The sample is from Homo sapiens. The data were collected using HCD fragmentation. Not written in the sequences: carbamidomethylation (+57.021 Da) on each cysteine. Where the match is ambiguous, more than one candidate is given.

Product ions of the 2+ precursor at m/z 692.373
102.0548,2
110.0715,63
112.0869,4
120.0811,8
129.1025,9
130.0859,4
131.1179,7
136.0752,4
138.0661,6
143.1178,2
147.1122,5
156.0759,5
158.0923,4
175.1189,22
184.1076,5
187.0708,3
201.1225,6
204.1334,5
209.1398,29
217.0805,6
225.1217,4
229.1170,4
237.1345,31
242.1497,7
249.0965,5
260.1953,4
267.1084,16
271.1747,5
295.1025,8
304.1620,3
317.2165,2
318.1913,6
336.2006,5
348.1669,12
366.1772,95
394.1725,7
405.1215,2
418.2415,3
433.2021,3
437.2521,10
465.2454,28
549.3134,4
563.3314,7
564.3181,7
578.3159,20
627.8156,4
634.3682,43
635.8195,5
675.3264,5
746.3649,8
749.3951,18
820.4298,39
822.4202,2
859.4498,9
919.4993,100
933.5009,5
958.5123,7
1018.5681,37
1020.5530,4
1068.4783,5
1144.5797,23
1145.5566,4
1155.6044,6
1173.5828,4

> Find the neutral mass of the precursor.
(m/z − 1.00728) × 2 = 1382.731 Da.

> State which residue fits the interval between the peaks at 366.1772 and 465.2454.
The spacing comes out at 99.0682. That corresponds to valine (V), residue mass 99.0684.

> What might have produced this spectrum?
VEHVVADAGAFLR (firm)

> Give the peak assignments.
102.0548,Imm-E
110.0715,Imm-H
112.0869,Imm-R-NH3
120.0811,Imm-F
158.0923,y_1-NH3
175.1189,y_1
187.0708,int AD
201.1225,a_2
209.1398,int HV-CO
229.1170,b_2
237.1345,int HV
249.0965,int EH-H2O
267.1084,int EH
271.1747,y_2-NH3
336.2006,int HVV
348.1669,b_3-H2O
366.1772,b_3
418.2415,y_3-NH3
437.2521,a_4
465.2454,b_4
563.3314,y_5
564.3181,b_5
578.3159,y_11²⁺
634.3682,y_6
749.3951,y_7
820.4298,y_8
919.4993,y_9
1018.5681,y_10